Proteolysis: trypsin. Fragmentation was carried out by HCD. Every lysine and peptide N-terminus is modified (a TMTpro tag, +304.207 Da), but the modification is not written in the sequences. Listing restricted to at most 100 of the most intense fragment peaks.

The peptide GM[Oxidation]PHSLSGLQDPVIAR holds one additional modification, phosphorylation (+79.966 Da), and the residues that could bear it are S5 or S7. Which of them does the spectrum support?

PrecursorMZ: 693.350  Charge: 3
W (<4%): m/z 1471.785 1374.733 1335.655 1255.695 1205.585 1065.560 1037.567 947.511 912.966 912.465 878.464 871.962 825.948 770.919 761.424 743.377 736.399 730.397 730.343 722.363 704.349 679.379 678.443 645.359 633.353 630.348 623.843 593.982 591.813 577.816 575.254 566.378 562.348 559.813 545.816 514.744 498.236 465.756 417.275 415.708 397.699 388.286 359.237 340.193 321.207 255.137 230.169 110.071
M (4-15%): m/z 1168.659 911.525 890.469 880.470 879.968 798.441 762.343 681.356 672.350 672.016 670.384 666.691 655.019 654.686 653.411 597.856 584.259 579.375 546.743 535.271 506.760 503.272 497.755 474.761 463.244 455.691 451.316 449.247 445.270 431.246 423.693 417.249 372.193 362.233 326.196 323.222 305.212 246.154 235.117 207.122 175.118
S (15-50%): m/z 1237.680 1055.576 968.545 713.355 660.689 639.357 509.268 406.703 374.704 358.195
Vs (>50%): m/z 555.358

For b5++ at 455.691, y10+ at 1055.576 and y11+ at 1168.659, S5 gives a match and placement on S7 gives none. site: S5 | peptide: GM[Oxidation]PHS[Phospho]LSGLQDPVIAR.

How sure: very high
Peaks accounted for: y5+ at 555.358, precursor-H3PO4+++ at 660.689, b5-H3PO4++ at 406.703, y10+ at 1055.576, y9+ at 968.545, b2+ at 509.268, y12-H3PO4+ at 1237.680, b11-H3PO4++ at 713.355, y7+ at 798.441, b6-H3PO4++ at 463.244, b4++ at 372.193, b2-CH4SO+ at 445.270, y11+ at 1168.659, b7-H2O++ at 546.743, y1+ at 175.118, b11++ at 762.343, y6+ at 670.384, precursor-CH4SO+++ 13C at 672.350, b7-H3PO4++ at 506.760, y8+ at 911.525, b5++ at 455.691, precursor-CH4SO+++ at 672.016, b8-H3PO4++ at 535.271, b8++ at 584.259, int(PH-CO) at 207.122, y2+ at 246.154, cleaved tag at 305.212, b1+ at 362.233, int(PH) at 235.117, y10-H2O+ at 1037.567, b4+ at 743.377, imm H at 110.071, b9-H3PO4++ at 591.813, b8-H2O++ at 575.254, b4-CH4SO+ at 679.379, y13-H3PO4+ at 1374.733, y14-H3PO4++ at 736.399, y14-H3PO4+ at 1471.785, y3+ at 359.237, y12+ at 1335.655